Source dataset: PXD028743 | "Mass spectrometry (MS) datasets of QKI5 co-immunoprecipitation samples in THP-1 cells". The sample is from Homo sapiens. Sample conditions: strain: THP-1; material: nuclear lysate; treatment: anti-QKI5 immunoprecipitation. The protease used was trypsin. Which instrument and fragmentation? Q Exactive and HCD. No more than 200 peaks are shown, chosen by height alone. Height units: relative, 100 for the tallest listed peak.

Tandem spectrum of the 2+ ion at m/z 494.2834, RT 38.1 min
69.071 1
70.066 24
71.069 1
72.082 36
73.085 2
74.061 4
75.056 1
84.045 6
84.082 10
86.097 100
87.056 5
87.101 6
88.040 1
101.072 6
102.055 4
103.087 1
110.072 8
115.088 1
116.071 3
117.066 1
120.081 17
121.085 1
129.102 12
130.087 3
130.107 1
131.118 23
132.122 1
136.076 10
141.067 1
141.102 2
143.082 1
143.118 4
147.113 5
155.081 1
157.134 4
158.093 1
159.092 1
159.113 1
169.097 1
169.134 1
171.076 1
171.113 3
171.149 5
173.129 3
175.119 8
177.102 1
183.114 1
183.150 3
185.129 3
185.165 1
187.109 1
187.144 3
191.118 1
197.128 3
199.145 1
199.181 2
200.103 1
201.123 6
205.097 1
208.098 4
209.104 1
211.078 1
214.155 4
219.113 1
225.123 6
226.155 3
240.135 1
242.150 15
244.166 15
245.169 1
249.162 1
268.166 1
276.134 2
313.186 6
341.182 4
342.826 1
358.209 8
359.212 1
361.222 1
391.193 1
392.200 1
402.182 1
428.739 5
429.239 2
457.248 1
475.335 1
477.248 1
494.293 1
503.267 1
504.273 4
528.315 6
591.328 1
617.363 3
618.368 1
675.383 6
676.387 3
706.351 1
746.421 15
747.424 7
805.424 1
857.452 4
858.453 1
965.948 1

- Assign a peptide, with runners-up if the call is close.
  LQAFGLNPK
Confidence in the match: confident, 99%

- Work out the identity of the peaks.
  70.07 -> Imm-P; 71.07 -> Imm-P M+1; 84.05 -> Imm-Q-NH3; 84.08 -> Imm-K-NH3; 86.10 -> Imm-L/I; 87.06 -> Imm-N; 87.10 -> Imm-L/I M+1; 101.07 -> Imm-Q; 120.08 -> Imm-F; 121.09 -> Imm-F M+1; 129.10 -> y1-H2O; 130.09 -> y1-NH3; 130.11 -> y1-H2O M+1; 143.12 -> int GL-CO; 147.11 -> y1; 171.11 -> int GL; 177.10 -> int FG-CO; 191.12 -> int AF-CO; 200.10 -> int QA; 205.10 -> int FG; 214.16 -> a2; 219.11 -> int AF; 225.12 -> b2-NH3; 226.16 -> y2-H2O; 242.15 -> b2; 244.17 -> y2; 245.17 -> y2 M+1; 276.13 -> int AFG; 313.19 -> b3; 341.18 -> y3-NH3; 358.21 -> y3; 359.21 -> y3 M+1; 528.32 -> y5; 675.38 -> y6; 676.39 -> y6 M+1; 746.42 -> y7; 747.42 -> y7 M+1; 857.45 -> y8-NH3; 858.45 -> y8-NH3 M+1

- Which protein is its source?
  Protein KRI1 homolog (KRI1, Q8N9T8), residues 674 to 682.